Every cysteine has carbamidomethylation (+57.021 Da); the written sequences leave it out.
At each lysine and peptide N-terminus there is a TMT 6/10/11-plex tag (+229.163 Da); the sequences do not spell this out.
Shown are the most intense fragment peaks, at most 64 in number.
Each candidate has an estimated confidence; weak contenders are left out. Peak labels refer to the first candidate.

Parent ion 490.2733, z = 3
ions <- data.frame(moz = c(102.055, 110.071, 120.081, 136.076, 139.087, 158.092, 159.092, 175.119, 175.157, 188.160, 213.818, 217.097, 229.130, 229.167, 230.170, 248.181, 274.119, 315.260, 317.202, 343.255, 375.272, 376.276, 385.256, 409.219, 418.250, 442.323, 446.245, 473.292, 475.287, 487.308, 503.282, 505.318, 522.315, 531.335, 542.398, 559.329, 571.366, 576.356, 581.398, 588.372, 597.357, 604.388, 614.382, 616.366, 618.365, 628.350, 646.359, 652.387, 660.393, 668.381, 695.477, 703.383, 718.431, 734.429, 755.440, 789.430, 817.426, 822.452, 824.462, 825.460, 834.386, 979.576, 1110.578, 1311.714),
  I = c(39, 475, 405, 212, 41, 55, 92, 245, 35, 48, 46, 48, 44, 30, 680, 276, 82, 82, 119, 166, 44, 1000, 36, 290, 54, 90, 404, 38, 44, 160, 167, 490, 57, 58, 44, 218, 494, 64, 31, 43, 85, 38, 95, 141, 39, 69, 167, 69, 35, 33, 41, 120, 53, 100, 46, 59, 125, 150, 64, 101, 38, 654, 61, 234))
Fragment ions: {"376.276": "y1", "230.170": "tag ion", "505.318": "y2", "120.081": "Imm-F", "446.245": "b2", "559.329": "b3", "503.282": "y7-H2O(2+)", "646.359": "b4", "487.308": "y2-H2O", "817.426": "b6", "703.383": "b5", "317.202": "b1", "628.350": "b4-H2O", "652.387": "y3", "789.430": "a6", "531.335": "a3", "418.250": "a2", "102.055": "Imm-E", "618.365": "a4"}
Peptide matches: {"SELSGNFEK": "99%"}
Modified residues: only the fixed ones; Elemental formula: C59[13C]8H107N13[15N]2O21; Monoisotopic mass: 1467.7975 Da; Matched intensity: 46%; Neutral mass: 1467.798 Da

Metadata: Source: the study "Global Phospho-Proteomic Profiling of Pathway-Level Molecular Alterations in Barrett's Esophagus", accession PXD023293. Species: Homo sapiens. Sample conditions: material: esophageal biopsy; multiplexed: Barrett's esophagus, paired adjacent normal and non-Barrett's control biopsies. Proteins were subjected to digestion with trypsin. Tandem mass spectra were obtained on Q Exactive HF-X. Note that fragments of known charge are reported as if singly charged.